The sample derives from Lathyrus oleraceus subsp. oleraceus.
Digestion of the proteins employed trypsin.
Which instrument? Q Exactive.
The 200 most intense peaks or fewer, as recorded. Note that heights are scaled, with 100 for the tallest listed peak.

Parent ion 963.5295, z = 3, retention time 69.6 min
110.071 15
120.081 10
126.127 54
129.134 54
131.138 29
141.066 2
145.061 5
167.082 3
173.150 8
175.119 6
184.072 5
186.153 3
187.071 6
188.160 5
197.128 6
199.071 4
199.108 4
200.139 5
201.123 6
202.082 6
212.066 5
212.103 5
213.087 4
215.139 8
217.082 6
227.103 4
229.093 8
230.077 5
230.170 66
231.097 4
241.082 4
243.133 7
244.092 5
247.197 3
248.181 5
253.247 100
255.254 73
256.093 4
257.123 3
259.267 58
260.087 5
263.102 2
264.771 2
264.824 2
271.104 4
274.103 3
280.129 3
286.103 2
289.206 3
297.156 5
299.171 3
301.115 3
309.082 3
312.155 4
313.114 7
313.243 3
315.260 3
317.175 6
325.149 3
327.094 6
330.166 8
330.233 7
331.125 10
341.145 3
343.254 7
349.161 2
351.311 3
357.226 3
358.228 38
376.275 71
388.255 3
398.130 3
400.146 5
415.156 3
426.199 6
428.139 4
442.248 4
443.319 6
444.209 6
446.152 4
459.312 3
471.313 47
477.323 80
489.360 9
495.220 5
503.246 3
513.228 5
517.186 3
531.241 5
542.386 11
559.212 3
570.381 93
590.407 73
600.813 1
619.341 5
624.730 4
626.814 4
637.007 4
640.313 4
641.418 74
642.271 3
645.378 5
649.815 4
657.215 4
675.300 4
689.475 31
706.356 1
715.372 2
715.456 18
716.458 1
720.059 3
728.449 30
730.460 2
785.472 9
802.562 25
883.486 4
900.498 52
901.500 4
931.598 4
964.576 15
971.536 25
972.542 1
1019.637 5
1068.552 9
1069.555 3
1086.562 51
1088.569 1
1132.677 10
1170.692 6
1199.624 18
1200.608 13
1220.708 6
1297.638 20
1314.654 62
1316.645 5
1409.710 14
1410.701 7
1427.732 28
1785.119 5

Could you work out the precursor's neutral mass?
(m/z − 1.00728) × 3 = 2887.567 Da.

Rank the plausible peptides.
[TMT6plex]-QLVASGDADNNIELSGGSELVITK[TMT6plex]
Chance of being right: 0.99

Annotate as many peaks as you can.
570.381 b3 | 477.323 y2 | 641.418 b4 | 590.407 y3 | 376.275 y1 | 230.170 cleaved tag | 1314.654 b11 | 126.127 reporter | 129.134 reporter | 900.498 b7 | 1086.562 b9 | 471.313 b2 | 358.228 b1 | 689.475 y4 | 728.449 b5 | 131.138 reporter | 1427.732 b12 | 802.562 y5 | 971.536 b8 | 1409.710 b12-H2O | 1200.608 b10 | 542.386 a3 | 1132.677 y9 | 331.125 int ASGD | 1068.552 b9-H2O | 785.472 b6 | 215.139 int IT | 229.093 int NN | 330.166 int ELS | 243.133 int IE | 1410.701 b12-H2O iso1 | 330.233 a1 | 202.082 int SGG | 187.071 int DA | 201.123 int LS | 197.128 int IT-H2O | 217.082 int SE | 443.319 a2 | 184.072 int SGG-H2O | 145.061 int SG | 244.092 int GDA | 230.077 int DN | 260.087 int SGD | 256.093 int GSE-H2O | 901.500 b7 iso1 | 931.598 y6 | 199.071 int SE-H2O | 312.155 int ELS-H2O | 459.312 y2-H2O | 415.156 int ADNN | 1069.555 b9-H2O iso1 | 274.103 int GSE | 301.115 int ADN | 972.542 b8 iso1

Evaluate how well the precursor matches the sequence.
Calculation gives m/z 963.5254, hence an error of +4.2 ppm.

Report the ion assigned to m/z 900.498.
The peak at m/z 900.498 belongs to b7, i.e. the first 7 residues (QLVASGD), charge 1+.

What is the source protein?
Cytoplasmic 60S subunit biogenesis factor REI1 1 (KIW84_060892, A0A9D5A5X3, Pisum sativum), residues 343 to 366.